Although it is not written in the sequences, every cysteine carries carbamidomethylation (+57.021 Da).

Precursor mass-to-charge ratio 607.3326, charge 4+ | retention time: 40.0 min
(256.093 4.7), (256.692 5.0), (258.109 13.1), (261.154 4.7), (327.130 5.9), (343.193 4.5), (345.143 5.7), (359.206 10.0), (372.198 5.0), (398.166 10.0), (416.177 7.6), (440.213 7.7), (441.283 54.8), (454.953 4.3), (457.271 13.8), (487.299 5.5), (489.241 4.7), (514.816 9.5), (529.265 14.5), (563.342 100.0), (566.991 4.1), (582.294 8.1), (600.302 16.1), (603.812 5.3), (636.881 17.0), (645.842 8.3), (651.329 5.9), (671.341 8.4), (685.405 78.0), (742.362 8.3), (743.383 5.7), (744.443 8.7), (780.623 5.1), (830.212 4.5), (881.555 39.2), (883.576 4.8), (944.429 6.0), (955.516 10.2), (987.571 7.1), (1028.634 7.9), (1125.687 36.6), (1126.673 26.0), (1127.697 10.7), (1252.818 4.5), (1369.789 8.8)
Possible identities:
* DAASALAAADSLPFPFPVVVKPSR	very high, 99%
Molecular formula: C112H176N28O32; Backbone bonds with an ion: 15 of 23; Protein match: D-alanine--D-alanine ligase (ddl, Q1D0T3); Protein positions: 132-155; Protein's organism: Myxococcus xanthus; Neutral mass: 2425.301 Da; Order not fixed by the main ion series: D1-A3, D10-S11, P17-V20, P22-R24
Fragment assignments:
- b3, 258.109
- b4-H2O, 327.130
- b4, 345.143
- y3, 359.206
- b5-H2O, 398.166
- b5, 416.177
- y8++, 441.283
- y12+++, 457.271
- y4, 487.299
- y9++, 514.816
- b6, 529.265
- y10++, 563.342
- b7-H2O, 582.294
- b7, 600.302
- y11++, 636.881
- b8, 671.341
- y12++, 685.405
- b9, 742.362
- y8, 881.555
- b11, 944.429
- y9, 1028.634
- y10, 1125.687
- y12, 1369.789

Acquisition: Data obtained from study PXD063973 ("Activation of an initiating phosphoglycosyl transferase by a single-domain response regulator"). Taxon: Myxococcus xanthus DK 1622. Sample conditions: strain: DK1622 background; material: cells. The protease used was trypsin. Precursors were fragmented using HCD; instrument: Orbitrap Exploris 480.